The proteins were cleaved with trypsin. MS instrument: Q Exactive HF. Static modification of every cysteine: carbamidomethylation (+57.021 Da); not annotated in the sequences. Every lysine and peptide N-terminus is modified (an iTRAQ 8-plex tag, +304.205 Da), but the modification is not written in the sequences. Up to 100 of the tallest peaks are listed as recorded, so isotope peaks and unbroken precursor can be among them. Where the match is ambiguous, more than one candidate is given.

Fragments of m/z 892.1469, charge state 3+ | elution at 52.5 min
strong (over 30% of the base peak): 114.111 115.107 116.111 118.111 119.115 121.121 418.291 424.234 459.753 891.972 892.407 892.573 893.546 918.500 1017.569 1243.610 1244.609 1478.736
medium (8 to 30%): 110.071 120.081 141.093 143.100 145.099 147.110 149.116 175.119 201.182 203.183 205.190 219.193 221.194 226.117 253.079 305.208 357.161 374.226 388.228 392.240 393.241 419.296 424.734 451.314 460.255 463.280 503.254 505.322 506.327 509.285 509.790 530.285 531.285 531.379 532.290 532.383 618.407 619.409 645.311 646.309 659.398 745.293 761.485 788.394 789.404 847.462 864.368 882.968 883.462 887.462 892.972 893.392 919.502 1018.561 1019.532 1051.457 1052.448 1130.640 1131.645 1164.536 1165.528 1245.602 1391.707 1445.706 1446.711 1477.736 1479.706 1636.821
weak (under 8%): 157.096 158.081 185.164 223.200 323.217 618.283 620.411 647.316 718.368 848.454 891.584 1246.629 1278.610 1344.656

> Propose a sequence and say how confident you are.
SAPVMGAVLVTTPQMVAVDDVNR
Probability correct: 99%
Other contenders: none close

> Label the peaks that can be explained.
- 175.12: y1
- 388.23: y3
- 503.25: y4
- 618.28: y5
- 788.39: y7
- 887.46: y8
- 1243.61: y11
- 1344.66: y12
- 1445.71: y13
- 392.24: b1
- 463.28: b2
- 659.40: b4
- 847.46: b6
- 918.50: b7
- 1017.57: b8
- 1130.64: b9
- 357.16: PQM internal
- 114.11: reporter ion
- 115.11: reporter ion
- 116.11: reporter ion
- 118.11: reporter ion
- 119.12: reporter ion
- 121.12: reporter ion
- 393.24: b1 isotope
- 789.40: y7 isotope
- 919.50: b7 isotope
- 1131.65: b9 isotope
- 1244.61: y11 isotope
- 1245.60: y11 2nd isotope
- 1446.71: y13 isotope